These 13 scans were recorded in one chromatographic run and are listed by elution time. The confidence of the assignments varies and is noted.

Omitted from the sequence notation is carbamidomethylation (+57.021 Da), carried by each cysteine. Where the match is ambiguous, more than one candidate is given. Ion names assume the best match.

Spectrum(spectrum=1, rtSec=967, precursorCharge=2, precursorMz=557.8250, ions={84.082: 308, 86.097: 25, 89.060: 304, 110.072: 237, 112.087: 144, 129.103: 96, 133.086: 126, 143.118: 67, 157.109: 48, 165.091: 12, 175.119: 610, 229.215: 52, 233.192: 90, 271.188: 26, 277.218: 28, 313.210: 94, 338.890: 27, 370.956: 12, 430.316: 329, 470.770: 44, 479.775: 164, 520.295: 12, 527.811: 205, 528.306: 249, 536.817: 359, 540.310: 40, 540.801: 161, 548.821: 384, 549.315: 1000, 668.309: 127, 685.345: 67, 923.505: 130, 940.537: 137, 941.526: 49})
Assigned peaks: no assignments
Sequences that fit: no peptide assigned

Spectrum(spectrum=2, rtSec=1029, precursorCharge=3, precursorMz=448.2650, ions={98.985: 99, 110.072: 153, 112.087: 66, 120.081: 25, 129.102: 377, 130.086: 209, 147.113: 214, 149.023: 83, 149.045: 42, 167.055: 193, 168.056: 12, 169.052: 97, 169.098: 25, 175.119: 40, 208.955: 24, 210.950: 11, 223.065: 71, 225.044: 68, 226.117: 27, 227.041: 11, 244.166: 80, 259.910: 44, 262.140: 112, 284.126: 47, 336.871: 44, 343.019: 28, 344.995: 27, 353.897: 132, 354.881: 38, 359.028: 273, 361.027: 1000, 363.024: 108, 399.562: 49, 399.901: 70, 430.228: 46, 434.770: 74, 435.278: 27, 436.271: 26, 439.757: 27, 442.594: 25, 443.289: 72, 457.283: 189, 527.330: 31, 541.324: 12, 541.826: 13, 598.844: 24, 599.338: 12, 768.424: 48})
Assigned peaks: y1 at 147.113; y2 at 262.140; y4 at 430.228; b7 2+ at 457.283; b9 2+ at 541.324; b10 2+ at 598.844; y1-H2O at 129.102; y1-NH3 at 130.086; p-NH3 3+ at 442.594; PAD internal at 284.126; H immonium at 110.072; R-NH3 immonium at 112.087; b9 2+ iso1 at 541.826
Sequences that fit:
* RRPRPIHPADK - 50%
* something unlisted - 50%

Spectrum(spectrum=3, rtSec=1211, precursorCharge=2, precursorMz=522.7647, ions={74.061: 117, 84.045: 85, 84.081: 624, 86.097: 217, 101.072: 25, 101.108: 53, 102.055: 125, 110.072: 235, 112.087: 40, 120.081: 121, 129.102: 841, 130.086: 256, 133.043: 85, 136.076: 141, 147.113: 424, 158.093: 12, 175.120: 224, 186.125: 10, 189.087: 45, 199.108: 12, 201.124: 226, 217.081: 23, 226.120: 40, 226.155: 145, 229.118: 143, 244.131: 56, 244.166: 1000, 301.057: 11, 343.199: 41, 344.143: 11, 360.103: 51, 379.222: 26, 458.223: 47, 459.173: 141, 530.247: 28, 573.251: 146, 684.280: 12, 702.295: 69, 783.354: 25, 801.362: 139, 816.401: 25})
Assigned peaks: no assignments
Sequences that fit: no reliable match

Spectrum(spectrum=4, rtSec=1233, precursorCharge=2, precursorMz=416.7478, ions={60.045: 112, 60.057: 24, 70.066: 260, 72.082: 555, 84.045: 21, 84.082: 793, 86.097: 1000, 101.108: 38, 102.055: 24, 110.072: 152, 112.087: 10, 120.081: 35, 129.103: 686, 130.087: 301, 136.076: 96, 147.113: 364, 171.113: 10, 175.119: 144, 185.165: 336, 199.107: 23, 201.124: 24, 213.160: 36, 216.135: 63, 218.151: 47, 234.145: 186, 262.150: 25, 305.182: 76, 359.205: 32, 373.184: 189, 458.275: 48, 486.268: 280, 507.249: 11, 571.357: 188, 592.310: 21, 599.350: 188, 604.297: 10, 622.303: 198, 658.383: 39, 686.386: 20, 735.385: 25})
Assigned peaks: y1 at 147.113; y2 at 234.145; b3 at 373.184; b4 at 486.268; b5 at 599.350; b6 at 686.386; y1-H2O at 129.103; y1-NH3 at 130.087; y2-H2O at 216.135; y6-H2O at 658.383; a4 at 458.275; a5 at 571.357; S immonium at 60.045; E-H2O immonium at 84.045; K-NH3 immonium at 84.082; L/I immonium at 86.097; K immonium at 101.108; E immonium at 102.055; R-NH3 immonium at 112.087
Sequences that fit:
* RSEILSK - 55%
* something unlisted - 45%

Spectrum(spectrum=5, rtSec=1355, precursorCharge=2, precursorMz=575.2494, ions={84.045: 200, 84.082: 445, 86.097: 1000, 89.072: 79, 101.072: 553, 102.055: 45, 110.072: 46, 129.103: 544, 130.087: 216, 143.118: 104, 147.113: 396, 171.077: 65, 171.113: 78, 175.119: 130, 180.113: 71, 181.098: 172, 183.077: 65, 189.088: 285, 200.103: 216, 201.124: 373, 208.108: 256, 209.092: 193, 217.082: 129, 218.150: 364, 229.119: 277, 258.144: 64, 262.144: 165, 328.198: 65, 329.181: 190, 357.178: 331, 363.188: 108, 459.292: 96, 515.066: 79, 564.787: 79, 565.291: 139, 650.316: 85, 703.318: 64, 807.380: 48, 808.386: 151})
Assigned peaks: no assignments
Sequences that fit: unidentified

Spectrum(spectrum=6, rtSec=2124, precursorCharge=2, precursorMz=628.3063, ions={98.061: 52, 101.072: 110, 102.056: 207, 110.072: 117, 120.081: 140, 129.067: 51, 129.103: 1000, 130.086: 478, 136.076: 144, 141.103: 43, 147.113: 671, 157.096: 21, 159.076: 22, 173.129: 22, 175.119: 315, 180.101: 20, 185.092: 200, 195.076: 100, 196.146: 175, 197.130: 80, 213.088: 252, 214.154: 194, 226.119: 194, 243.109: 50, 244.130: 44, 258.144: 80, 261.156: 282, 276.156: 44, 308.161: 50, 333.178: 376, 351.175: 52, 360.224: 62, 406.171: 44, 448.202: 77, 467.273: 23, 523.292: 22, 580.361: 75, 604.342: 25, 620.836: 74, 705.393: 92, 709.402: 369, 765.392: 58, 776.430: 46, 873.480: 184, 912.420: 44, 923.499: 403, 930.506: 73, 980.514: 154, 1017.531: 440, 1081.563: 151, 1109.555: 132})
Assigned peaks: y1 at 147.113; y2 at 276.156; y3 at 333.178; y1-H2O at 129.103; y1-NH3 at 130.086; y2-H2O at 258.144; E immonium at 102.056; F immonium at 120.081; Y immonium at 136.076
Sequences that fit:
* NVENRFYGEK - 35%
* something unlisted - 65%

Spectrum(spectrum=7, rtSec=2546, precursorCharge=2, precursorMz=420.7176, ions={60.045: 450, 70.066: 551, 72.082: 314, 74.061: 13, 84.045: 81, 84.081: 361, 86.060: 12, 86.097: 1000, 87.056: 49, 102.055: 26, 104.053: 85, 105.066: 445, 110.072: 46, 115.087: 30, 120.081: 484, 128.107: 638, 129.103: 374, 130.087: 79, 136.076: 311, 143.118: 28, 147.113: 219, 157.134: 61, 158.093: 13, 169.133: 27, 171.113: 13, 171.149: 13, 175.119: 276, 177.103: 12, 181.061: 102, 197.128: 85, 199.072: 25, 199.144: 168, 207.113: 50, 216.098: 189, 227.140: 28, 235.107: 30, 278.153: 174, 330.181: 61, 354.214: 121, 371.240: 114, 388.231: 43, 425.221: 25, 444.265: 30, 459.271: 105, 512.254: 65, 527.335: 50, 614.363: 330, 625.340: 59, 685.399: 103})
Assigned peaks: y1 at 147.113; y2 at 278.153; y3 at 425.221; y4 at 512.254; y5 at 625.340; b2 at 216.098; y1-H2O at 129.103; y1-NH3 at 130.087; b2-NH3 at 199.072; a1 at 60.045; Q-NH3 immonium at 84.045; K-NH3 immonium at 84.081; L/I immonium at 86.097; M immonium at 104.053; F immonium at 120.081
Sequences that fit:
* SQLSFMK - 80%
* something unlisted - 20%

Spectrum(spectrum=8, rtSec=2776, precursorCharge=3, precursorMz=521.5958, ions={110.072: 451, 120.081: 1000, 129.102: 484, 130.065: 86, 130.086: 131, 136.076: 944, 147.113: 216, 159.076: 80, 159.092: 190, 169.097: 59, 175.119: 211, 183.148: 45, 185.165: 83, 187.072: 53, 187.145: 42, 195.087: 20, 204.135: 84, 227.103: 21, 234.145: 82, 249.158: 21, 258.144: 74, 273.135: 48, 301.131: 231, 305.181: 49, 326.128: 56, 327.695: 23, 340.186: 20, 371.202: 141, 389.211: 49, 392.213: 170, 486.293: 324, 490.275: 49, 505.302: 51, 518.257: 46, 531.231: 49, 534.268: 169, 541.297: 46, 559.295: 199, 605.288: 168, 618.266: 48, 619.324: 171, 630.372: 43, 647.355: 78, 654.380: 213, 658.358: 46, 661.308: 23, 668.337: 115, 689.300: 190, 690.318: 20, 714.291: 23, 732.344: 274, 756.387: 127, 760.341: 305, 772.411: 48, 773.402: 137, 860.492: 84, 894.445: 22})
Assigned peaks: y1 at 147.113; y4 at 389.211; y5 at 518.257; y6 at 605.288; b5 at 559.295; b6 at 658.358; b7 at 772.411; y1-H2O at 129.102; y1-NH3 at 130.086; y2-NH3 at 258.144; y4-H2O at 371.202; b5-H2O at 541.297; a6 at 630.372; F immonium at 120.081; W immonium at 159.092
Sequences that fit:
* RFPGTVNWSEGGQK - 99%

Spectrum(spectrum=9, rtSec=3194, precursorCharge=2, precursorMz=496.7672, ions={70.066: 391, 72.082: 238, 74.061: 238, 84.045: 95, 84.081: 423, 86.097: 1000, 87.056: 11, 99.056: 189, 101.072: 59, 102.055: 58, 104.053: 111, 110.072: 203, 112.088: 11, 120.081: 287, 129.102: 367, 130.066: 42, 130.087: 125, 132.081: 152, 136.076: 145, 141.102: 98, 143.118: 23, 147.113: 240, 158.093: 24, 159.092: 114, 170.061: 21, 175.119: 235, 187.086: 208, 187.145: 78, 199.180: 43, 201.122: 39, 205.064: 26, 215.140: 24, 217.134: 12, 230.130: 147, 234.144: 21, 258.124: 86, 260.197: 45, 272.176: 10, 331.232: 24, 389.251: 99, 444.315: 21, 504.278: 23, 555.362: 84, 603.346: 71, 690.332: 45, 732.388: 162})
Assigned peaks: no assignments
Sequences that fit: no peptide assigned

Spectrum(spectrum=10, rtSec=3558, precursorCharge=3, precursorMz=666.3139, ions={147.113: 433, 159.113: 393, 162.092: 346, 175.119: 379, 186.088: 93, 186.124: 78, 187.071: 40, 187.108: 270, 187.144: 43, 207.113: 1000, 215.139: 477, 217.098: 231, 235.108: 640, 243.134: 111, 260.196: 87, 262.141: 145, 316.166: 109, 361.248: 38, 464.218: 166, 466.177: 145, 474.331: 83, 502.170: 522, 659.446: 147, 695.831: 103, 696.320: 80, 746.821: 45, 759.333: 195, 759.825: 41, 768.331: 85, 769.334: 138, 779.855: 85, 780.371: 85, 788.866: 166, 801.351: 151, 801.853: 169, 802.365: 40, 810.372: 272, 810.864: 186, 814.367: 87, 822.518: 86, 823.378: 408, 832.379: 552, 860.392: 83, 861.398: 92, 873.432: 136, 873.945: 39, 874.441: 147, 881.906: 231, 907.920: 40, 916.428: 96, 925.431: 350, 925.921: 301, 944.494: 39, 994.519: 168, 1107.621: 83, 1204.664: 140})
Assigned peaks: y1 at 147.113; y13 2+ at 788.866; y14 2+ at 881.906; y15 2+ at 925.431; b2 at 235.108; b14 2+ at 860.392; b15 2+ at 925.921; y13-NH3 2+ at 780.371; y15-H2O 2+ at 916.428; b2-H2O at 217.098; a2 at 207.113
Sequences that fit:
* FSWTDEADRYLTHPMK - 25%
* something unlisted - 75%

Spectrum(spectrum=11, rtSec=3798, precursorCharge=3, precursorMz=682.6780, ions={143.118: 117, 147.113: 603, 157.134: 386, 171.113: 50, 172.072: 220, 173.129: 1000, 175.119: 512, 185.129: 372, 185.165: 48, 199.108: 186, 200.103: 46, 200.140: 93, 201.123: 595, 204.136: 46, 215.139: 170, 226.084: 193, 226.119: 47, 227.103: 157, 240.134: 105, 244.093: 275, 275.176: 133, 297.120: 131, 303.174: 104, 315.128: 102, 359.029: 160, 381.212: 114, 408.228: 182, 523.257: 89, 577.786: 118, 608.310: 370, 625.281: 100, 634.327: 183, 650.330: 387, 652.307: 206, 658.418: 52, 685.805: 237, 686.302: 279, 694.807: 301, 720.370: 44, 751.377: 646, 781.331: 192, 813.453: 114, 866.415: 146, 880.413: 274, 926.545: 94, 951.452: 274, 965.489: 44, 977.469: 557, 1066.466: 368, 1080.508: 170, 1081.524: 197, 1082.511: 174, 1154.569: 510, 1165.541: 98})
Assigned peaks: no assignments
Sequences that fit: not identified

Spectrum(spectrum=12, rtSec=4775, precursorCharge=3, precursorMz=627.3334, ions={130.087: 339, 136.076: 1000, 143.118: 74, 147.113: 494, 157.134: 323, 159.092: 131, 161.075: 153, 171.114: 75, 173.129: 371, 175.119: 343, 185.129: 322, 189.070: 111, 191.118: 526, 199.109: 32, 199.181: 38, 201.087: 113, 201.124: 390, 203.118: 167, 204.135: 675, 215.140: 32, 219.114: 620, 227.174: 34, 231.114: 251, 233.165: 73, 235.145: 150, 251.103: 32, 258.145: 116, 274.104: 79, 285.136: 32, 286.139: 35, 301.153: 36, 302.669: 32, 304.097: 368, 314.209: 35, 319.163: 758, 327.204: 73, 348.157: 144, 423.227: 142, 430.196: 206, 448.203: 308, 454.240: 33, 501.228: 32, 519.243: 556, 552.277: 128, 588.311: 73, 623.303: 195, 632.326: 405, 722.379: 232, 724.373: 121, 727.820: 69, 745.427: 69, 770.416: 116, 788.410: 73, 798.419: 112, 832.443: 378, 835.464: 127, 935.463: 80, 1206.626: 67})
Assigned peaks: no assignments
Sequences that fit: none found

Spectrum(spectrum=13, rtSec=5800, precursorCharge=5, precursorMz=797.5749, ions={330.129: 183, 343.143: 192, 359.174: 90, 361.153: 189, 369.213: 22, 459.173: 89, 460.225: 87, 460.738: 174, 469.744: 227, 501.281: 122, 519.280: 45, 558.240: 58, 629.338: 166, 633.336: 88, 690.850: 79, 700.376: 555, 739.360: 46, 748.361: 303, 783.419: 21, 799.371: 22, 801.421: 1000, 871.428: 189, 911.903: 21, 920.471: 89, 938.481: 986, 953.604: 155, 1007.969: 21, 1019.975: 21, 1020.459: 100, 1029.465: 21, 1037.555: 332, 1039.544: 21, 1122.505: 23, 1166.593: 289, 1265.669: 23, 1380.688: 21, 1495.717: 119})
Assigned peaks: no assignments
Sequences that fit: none found

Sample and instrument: Sample organism: Arabidopsis thaliana. Liquid-grown seedling roots treated with NAA; DTSSP crosslinking, microsome solubilisation in CHAPS, anti-GFP magnetic bead co-IP; short SDS-PAGE, in-gel trypsin digestion; C18 nanoLC 60 min gradient, Q Exactive HF, top-12 HCD. The sample: strain: Col-0; material: roots; treatment: naphthyl acetic acid; dose: 5 µM; time: 3 days after treatment (17 days growth); medium: 0.3x Murashige and Skoog, 1% sucrose, liquid; extract: anti-GFP co-immunoprecipitation of crosslinked microsomes. Enzyme used for proteolysis: trypsin.